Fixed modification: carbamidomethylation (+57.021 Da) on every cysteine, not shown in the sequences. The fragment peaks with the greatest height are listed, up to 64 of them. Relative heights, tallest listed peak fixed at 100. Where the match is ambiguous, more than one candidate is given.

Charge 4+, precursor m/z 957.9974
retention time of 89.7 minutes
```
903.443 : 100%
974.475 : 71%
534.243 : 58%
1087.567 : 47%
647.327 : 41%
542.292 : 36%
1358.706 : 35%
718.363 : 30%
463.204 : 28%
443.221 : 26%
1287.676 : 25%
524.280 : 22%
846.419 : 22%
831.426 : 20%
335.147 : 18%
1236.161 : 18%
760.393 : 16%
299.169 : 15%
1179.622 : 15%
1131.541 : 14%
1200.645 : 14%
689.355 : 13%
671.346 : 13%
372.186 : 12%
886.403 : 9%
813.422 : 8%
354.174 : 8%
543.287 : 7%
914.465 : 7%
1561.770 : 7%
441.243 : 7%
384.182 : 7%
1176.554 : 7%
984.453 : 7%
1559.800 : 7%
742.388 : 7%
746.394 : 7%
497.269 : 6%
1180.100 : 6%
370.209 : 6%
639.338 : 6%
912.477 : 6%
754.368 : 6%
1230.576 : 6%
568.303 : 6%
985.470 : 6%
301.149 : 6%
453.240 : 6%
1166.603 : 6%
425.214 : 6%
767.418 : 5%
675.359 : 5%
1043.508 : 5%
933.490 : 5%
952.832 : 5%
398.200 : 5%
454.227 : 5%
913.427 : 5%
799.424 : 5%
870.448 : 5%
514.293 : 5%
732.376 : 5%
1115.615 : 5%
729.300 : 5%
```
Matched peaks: 903.443 y8+, 974.475 y9+, 534.243 y4+, 1087.567 y10+, 647.327 y5+, 542.292 b6+, 1358.706 y13+, 718.363 y6+, 463.204 y3+, 443.221 b5+, 1287.676 y12+, 524.280 b6-H2O+, 846.419 y7+, 831.426 b9+, 335.147 y2+, 760.393 b8+, 299.169 int(QAV), 1200.645 y11+, 689.355 b7+, 671.346 b7-H2O+, 372.186 b4+, 886.403 y8-NH3+, 813.422 b9-H2O+, 354.174 b4-H2O+, 914.465 b10-H2O+, 1561.770 y31-H2O++, 384.182 int(PTAN), 1176.554 b12+, 742.388 b8-H2O+, 497.269 int(PTANL), 370.209 int(ANLA), 568.303 int(PTANLA), 301.149 int(ATQ), 425.214 b5-H2O+, 1043.508 b11-H2O+, 514.293 a6+
ID: AATQAVFAATEDPTANLAALQNTTVASLLAGQALAQCR
Match probability: 99%
Alternative assignments: -
Calculated monoisotopic mass: 3827.9476 Da; Mass error: +3.4 ppm; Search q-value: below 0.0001; Protein match: SWIRM domain-containing protein (PTTT1_LOCUS28232, A0A8J9S944); Species: Phaeodactylum tricornutum; Residues whose order the peaks leave open: A1-Q4, T10-D12, P13-V25, C37-R38

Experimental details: Taxon: Phaeodactylum tricornutum. Sample details: material: cells. Protease used: trypsin. Instrument: Q Exactive Plus.